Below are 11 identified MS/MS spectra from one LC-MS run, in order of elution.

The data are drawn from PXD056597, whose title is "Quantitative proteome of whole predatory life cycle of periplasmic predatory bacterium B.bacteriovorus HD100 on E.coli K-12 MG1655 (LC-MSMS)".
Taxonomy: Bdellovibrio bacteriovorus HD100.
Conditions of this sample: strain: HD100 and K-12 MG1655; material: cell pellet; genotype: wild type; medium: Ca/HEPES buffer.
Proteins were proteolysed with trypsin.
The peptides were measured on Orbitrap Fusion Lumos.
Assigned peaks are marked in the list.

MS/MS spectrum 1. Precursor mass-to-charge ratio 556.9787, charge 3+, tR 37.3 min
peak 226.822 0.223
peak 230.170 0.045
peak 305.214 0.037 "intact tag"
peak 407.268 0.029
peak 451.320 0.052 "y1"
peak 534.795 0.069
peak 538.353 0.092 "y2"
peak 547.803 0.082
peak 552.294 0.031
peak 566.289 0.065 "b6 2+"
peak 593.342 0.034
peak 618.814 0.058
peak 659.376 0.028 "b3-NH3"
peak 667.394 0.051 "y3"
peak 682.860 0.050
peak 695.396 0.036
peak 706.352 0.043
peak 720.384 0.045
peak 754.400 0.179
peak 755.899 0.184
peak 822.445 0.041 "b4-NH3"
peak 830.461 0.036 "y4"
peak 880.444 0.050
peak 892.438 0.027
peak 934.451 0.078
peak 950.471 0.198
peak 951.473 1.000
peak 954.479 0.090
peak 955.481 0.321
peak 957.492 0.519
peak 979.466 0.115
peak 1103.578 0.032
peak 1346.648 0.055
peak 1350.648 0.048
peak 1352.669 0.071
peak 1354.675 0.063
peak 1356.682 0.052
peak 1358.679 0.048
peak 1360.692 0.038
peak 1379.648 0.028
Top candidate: (+304.21)-RNTYYESK(+304.21) (prob. 0.90)
Monoisotopic mass: 1667.9128 Da
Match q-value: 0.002
Source protein: PLD phosphodiesterase domain-containing protein (Bd3603, Q6MHE6)
Precursor neutral mass: 1667.914 Da
Stretches of unproven order: R1-Y4

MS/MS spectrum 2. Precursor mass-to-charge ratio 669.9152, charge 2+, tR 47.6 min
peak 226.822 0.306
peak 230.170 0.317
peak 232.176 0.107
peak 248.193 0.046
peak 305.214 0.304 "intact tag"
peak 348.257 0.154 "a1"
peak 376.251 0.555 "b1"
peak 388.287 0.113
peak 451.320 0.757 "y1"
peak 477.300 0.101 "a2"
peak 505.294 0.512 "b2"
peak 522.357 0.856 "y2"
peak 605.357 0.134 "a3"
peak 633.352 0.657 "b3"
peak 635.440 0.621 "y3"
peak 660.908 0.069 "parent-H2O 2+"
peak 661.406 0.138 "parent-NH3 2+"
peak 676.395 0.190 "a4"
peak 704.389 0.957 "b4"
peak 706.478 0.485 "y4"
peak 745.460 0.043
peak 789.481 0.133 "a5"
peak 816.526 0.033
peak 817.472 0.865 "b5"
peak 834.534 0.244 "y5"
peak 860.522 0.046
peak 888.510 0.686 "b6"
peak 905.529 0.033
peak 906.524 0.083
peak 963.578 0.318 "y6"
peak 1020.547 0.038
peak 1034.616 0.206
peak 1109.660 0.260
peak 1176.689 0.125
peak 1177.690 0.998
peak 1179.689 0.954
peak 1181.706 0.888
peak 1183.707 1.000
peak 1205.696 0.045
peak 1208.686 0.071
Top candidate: (+304.21)-AEQALAK(+304.21) (prob. 0.99)
Monoisotopic mass: 1337.8164 Da
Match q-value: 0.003
Source protein: Glutamate--tRNA ligase (gltX, Q6MKR6)
Precursor neutral mass: 1337.816 Da
Stretches of unproven order: none

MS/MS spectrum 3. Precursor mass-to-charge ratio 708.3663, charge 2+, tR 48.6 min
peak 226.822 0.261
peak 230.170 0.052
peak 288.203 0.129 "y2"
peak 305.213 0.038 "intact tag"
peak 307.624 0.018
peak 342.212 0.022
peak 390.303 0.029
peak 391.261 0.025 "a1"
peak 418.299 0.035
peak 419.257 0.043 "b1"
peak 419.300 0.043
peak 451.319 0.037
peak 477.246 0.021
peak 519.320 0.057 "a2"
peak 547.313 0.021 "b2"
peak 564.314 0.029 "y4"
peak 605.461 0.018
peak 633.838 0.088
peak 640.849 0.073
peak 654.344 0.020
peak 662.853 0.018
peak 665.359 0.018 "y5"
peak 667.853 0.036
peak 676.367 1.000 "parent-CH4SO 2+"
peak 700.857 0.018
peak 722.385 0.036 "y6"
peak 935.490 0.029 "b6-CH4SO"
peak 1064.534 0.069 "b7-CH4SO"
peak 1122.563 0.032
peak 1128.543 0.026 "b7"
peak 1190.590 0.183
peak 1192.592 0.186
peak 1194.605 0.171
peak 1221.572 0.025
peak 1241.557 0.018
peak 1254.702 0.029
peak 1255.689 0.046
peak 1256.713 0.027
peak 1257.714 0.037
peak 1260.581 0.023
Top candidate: (+304.21)-NQM(+15.99)GTFEIR (prob. 0.90)
Monoisotopic mass: 1414.7199 Da
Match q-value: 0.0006
Source protein: DUF4340 domain-containing protein (Bd1026, Q6MP40)
Precursor neutral mass: 1414.718 Da
Stretches of unproven order: F6-E7, I8-R9

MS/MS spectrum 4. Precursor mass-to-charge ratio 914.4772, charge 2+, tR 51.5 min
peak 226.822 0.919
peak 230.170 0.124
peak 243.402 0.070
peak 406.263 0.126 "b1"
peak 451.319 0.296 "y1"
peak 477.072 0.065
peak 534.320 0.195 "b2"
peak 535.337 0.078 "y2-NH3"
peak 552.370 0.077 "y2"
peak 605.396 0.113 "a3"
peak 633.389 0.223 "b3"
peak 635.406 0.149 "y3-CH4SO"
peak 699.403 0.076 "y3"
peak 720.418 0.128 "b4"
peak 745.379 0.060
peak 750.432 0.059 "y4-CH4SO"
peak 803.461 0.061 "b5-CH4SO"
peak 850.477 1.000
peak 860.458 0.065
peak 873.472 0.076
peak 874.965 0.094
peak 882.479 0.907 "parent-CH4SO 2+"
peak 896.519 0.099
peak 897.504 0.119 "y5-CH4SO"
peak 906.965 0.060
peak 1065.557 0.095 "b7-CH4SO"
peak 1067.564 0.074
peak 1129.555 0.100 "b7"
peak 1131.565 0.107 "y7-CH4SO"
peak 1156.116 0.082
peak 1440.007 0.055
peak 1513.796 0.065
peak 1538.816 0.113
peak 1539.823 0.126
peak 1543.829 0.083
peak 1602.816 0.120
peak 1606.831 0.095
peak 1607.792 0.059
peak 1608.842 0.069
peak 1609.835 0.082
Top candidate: (+304.21)-TQVSM(+15.99)FDM(+15.99)TK(+304.21) (prob. 0.99)
Monoisotopic mass: 1826.9404 Da
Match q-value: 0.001
Source protein: DM2 domain-containing protein (Bd1337, Q6MNC2)
Precursor neutral mass: 1826.940 Da
Stretches of unproven order: M5-D7

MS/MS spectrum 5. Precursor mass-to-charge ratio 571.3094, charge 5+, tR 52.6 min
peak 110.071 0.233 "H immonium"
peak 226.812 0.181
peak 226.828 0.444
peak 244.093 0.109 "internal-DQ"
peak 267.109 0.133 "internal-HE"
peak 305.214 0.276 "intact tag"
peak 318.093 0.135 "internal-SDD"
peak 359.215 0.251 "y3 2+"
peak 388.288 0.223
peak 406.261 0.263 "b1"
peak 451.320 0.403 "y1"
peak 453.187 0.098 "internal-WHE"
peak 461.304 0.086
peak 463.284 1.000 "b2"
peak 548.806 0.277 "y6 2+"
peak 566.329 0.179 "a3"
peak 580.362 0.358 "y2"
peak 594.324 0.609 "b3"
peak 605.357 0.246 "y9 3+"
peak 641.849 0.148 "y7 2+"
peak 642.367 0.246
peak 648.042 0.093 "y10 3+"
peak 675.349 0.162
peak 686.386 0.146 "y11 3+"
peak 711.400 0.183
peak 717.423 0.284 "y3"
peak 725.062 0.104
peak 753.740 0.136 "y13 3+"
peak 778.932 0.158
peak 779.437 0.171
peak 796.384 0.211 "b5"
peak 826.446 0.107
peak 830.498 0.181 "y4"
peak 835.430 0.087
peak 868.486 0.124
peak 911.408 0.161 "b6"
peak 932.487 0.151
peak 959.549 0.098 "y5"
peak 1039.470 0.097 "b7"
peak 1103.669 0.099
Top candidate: (+304.21)-TGMSDDQVK(+304.21)WHELHEK(+304.21) (prob. 0.99)
Monoisotopic mass: 2851.5108 Da
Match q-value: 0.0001
Source protein: Uncharacterized protein (Bd0952, Q6MPA7)
Precursor neutral mass: 2851.511 Da
Stretches of unproven order: S4-D5, V8-K9

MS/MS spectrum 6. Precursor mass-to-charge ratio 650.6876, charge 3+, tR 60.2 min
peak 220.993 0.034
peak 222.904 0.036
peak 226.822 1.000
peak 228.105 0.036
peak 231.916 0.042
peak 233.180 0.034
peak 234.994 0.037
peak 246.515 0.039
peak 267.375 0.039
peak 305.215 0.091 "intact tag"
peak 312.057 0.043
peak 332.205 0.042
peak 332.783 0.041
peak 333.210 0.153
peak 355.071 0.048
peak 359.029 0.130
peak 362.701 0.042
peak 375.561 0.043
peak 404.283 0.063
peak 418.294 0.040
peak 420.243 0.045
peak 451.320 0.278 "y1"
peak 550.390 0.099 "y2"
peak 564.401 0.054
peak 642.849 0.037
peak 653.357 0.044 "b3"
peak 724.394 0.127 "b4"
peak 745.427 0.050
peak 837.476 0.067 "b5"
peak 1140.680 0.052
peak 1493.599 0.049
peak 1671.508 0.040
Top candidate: (+304.21)-AYNALDM(+15.99)ETAVK(+304.21) (prob. 0.90)
Monoisotopic mass: 1949.0425 Da
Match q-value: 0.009
Source protein: Putative disulphide-isomerase (Bd1341, Q6MNB8)
Precursor neutral mass: 1949.041 Da
Stretches of unproven order: A1-N3, D6-A10

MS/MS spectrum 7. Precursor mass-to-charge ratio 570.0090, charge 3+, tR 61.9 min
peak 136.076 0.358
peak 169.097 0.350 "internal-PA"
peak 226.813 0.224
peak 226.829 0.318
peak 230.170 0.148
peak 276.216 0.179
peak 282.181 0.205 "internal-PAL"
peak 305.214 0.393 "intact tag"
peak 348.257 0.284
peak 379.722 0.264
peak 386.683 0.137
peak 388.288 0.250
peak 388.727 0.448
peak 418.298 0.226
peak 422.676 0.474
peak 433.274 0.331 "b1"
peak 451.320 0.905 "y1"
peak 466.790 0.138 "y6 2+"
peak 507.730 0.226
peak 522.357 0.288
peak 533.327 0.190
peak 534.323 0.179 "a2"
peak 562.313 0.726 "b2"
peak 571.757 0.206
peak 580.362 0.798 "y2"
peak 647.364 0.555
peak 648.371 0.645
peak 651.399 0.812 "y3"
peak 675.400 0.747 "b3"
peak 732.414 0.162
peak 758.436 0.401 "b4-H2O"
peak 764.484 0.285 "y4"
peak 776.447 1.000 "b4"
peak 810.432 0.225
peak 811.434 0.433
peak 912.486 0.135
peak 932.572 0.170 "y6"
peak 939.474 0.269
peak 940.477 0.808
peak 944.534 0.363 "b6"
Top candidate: (+304.21)-QELTPALAEK(+304.21) (prob. 0.99)
Monoisotopic mass: 1707.0064 Da
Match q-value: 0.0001
Source protein: Phosphoenolpyruvate synthase (ppsA, Q6MIK2)
Precursor neutral mass: 1707.005 Da
Stretches of unproven order: P5-A6

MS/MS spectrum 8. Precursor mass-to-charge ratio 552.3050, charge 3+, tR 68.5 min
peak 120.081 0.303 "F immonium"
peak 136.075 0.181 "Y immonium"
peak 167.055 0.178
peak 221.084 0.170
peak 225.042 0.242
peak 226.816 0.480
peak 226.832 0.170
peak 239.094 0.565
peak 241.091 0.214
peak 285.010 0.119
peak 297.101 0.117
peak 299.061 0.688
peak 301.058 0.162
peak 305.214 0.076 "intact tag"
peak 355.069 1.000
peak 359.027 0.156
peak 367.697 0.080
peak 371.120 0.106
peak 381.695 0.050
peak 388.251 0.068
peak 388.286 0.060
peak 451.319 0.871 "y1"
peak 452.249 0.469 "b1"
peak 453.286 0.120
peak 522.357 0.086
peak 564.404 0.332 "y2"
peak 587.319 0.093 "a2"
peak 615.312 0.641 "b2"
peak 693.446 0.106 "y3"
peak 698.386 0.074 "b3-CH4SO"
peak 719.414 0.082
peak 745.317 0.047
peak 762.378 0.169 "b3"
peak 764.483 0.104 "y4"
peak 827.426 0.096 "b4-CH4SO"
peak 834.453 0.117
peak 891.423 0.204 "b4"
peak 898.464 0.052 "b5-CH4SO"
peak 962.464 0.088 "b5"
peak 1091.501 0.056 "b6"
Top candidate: (+304.21)-M(+15.99)YFEAELK(+304.21) (prob. 0.99)
Monoisotopic mass: 1653.8933 Da
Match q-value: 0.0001
Source protein: Putative methylmalonyl-CoA decarboxylase, gamma-subunit (Bd3862, Q6MGR2)
Precursor neutral mass: 1653.893 Da
Stretches of unproven order: none

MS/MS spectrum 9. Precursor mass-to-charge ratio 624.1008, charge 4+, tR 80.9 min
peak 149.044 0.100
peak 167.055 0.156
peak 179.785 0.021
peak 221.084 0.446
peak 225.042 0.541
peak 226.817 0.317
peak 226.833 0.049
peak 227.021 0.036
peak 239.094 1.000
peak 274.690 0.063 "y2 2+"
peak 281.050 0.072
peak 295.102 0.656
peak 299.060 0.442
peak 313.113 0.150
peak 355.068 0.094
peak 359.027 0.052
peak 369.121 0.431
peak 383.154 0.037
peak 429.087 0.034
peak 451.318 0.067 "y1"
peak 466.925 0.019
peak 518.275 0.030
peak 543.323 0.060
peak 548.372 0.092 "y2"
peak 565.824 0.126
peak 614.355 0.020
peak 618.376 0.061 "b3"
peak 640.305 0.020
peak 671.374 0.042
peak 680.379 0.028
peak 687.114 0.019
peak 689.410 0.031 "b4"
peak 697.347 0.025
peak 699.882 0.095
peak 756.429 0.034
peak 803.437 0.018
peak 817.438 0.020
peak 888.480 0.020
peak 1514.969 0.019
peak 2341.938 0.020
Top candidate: (+304.21)-AELAATELVEHQFTTPK(+304.21) (prob. 0.90)
Monoisotopic mass: 2492.3772 Da
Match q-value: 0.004
Source protein: Protein glutaminase domain-containing protein (Bd3844, Q6MGS8)
Precursor neutral mass: 2492.374 Da
Stretches of unproven order: A1-L3, A5-T15

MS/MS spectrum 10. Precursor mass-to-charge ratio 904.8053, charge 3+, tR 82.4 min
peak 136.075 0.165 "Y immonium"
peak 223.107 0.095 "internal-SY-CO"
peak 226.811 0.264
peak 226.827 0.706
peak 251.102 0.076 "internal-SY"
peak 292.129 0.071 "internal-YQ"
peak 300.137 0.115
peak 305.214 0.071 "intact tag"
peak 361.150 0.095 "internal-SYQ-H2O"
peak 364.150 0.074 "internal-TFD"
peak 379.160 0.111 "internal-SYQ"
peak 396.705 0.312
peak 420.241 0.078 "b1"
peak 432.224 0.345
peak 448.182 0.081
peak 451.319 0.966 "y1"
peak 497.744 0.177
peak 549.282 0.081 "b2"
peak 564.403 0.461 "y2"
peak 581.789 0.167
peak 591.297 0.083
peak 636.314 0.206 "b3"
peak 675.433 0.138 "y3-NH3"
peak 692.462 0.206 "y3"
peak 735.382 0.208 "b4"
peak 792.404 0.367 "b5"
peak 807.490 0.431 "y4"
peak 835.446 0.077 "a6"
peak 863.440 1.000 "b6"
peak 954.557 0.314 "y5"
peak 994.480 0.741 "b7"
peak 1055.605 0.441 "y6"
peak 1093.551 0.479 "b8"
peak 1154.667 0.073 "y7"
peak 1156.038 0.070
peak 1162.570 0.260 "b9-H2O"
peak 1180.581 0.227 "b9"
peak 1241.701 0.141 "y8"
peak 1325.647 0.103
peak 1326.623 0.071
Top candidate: (+304.21)-DESVGAMVSYQSVTFDQLK(+304.21) (prob. 0.99)
Monoisotopic mass: 2711.3973 Da
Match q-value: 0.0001
Source protein: Uncharacterized protein (Bd2436, Q6MKF8)
Precursor neutral mass: 2711.394 Da
Stretches of unproven order: Y10-Q11

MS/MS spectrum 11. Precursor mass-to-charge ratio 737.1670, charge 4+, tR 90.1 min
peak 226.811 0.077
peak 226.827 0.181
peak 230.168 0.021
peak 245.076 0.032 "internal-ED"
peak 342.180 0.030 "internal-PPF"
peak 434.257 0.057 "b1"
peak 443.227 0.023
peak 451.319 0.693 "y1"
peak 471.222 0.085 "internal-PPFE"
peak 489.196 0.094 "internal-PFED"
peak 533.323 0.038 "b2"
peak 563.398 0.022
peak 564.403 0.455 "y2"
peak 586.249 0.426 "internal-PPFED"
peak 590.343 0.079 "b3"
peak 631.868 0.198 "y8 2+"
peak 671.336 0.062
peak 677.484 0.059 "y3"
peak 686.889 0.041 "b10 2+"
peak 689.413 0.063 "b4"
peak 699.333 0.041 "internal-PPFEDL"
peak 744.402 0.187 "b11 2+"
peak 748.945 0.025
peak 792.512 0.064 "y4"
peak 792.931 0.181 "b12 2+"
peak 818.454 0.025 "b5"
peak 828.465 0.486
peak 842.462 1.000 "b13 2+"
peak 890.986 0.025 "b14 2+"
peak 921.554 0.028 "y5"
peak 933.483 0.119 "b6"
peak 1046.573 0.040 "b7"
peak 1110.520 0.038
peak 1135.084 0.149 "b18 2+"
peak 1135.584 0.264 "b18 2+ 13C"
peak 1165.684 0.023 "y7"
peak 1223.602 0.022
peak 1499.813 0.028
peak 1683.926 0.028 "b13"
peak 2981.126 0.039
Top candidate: (+304.21)-EVGVEDLLGRDPVPPFEDLIK(+304.21) (prob. 0.99)
Monoisotopic mass: 2944.6407 Da
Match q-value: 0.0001
Source protein: Nucleotide sugar epimerase/dehydratase (wbpM, Q6MMD5)
Precursor neutral mass: 2944.639 Da
Stretches of unproven order: L8-R10, P15-F16